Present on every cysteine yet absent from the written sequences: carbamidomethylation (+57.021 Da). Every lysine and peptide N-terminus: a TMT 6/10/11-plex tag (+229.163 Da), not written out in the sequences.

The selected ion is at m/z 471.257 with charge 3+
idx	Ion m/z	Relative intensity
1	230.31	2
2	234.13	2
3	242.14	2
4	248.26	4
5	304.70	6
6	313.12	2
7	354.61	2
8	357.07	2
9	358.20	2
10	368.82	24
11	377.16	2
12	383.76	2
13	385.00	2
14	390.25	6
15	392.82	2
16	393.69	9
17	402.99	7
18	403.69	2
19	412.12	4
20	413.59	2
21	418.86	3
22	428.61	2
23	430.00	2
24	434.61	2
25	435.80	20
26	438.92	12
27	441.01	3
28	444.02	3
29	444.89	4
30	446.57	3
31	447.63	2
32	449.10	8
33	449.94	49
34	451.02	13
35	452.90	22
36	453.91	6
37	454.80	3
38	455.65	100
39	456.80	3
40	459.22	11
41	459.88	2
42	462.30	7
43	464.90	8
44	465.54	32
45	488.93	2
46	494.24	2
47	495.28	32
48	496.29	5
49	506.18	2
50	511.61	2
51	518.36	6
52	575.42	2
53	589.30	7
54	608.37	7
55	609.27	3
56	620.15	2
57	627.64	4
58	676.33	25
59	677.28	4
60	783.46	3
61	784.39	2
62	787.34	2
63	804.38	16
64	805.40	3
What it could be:
1) QHIQSAQSQR (confident)
Mods: only the fixed ones | Theoretical neutral mass: 1410.7531 Da | Share of listed intensity explained: 38% | Backbone bonds with an ion: 7 of 9 | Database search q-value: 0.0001 | Precursor neutral mass: 1410.749 Da | Peptide ends: one end was not made by the enzyme | Stretches of unproven order: S8-R10
Labelled peaks: b1 = 358.20, b4^2+ = 368.82, y3 = 390.25, y7-H2O^2+ = 393.69, b6-H2O^2+ = 438.92, y8^2+ = 459.22, precursor-H2O^3+ = 465.54, b2 = 495.28, b2 13C = 496.29, y4 = 518.36, y5 = 589.30, b3 = 608.37, b3 13C = 609.27, y6 = 676.33, y6 13C = 677.28, y7 = 804.38, y7 13C = 805.40

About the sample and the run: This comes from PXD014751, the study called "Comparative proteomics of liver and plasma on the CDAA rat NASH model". Sample from Rattus norvegicus. The sample: strain: Han Wistar (RjHan:WI); time: 12 weeks on diet; diet: CDAA and CSAA animals mixed in one TMT plex. The protein sample was treated with trypsin for digestion. The instrument in this experiment was Orbitrap Fusion Lumos; ions were fragmented by CID. Fragment m/z values are accurate only to about 0.5.